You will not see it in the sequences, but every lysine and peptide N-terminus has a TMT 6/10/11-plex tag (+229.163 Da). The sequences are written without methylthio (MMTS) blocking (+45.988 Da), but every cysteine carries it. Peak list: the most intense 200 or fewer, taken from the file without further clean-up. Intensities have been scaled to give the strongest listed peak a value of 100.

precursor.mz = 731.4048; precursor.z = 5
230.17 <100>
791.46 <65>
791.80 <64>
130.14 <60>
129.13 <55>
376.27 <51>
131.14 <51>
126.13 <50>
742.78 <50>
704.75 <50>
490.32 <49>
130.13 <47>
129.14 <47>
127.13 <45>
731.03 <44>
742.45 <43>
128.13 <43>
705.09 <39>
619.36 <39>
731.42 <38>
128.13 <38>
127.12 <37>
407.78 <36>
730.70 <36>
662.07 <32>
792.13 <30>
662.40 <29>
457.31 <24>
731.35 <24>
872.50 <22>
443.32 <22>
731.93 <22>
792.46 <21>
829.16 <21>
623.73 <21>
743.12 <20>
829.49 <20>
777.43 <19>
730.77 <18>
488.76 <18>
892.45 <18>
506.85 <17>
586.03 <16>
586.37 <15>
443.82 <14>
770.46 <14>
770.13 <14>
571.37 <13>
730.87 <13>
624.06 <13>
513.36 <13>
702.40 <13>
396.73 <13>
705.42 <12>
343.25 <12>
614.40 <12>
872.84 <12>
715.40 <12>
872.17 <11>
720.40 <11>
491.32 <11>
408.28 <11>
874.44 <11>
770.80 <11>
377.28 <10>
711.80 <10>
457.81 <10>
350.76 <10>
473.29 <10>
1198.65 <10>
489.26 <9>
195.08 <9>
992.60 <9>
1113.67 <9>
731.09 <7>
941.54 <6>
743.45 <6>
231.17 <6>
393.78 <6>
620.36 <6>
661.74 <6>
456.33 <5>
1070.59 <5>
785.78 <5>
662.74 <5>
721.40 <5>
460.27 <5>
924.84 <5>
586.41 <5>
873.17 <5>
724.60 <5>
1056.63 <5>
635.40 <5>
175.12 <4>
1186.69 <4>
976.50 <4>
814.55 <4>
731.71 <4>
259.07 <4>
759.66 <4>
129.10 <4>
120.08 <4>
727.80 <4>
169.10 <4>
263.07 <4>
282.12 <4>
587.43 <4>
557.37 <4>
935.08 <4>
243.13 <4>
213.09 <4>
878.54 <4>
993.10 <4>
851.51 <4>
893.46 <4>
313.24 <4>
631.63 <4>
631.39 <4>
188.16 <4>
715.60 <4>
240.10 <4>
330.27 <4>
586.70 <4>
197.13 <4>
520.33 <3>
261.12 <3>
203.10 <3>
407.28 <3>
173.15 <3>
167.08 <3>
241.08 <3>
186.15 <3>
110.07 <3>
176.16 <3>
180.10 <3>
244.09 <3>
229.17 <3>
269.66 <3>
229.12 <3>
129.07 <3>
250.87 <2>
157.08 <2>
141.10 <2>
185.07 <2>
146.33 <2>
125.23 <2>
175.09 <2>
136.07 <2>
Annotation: reporter ion at 126.13; reporter ion at 127.12; reporter ion at 127.13; reporter ion at 128.13; reporter ion at 128.13; reporter ion at 129.13; reporter ion at 129.14; reporter ion at 130.13; reporter ion at 130.14; reporter ion at 131.14; internal-VE at 229.12; whole tag at 230.17; whole tag 13C at 231.17; internal-IE at 243.13; internal-DQ at 244.09; internal-LM(ox) at 261.12; internal-M(ox)D at 263.07; b2^2 at 350.76; y1 at 376.27; y1 13C at 377.28; b3^2 at 407.78; b3^2 13C at 408.28; b4^2 at 457.31; b4^2 13C at 457.81; y2-NH3 at 473.29; y2 at 490.32; y2 13C at 491.32; b5^2 at 506.85; b6^2 at 571.37; b9^3 at 586.03; internal-KID at 586.37; b1 at 587.43; y3 at 619.36; y3 13C at 620.36; b10^3 at 623.73; b10^3 13C at 624.06; b7^2 at 635.40; b11^3 at 662.07; b11^3 13C at 662.40; b11^3 13C2 at 662.74; y4-H2O at 702.40; b12^3 at 704.75; b12^3 13C at 705.09; b12^3 13C2 at 705.42; y4 at 720.40; parent-H2O^5 at 727.80; b13^3 at 742.45; b13^3 13C at 742.78; b13^3 13C2 at 743.12; b13^3 13C3 at 743.45; y5 at 777.43; b14^3 at 791.46; b14^3 13C at 791.80; b14^3 13C2 at 792.13; b14^3 13C3 at 792.46; b3 at 814.55; b15^3 at 829.16; b15^3 13C at 829.49; b16^3 at 872.17; b16^3 13C at 872.50; b16^3 13C2 at 872.84; b16^3 13C3 at 873.17; y6-H2O at 874.44; b9^2 at 878.54; y6 at 892.45; y6 13C at 893.46; b10^2 at 935.08; b11^2 at 992.60; b11^2 13C at 993.10; b12^2 at 1056.63; b14^2 at 1186.69
Plausible peptides: {"KLNVVEQEKIDQLM(ox)IEM(ox)DGTENK": "99%"}
Formula: C146[13C]16H274N34[15N]4O51S2
Bond coverage: 21 of 22
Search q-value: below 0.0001
Neutral mass: 3651.988 Da

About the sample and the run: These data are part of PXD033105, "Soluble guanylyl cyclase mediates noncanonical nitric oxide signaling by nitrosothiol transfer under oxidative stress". Species in the dataset: Mus musculus and Rattus norvegicus. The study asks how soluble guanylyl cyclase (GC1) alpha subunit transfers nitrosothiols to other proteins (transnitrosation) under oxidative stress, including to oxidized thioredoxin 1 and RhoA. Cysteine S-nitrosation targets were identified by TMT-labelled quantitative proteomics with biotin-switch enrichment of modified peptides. Proteins were subjected to digestion with trypsin. Measurements were performed with Q Exactive HF as the instrument.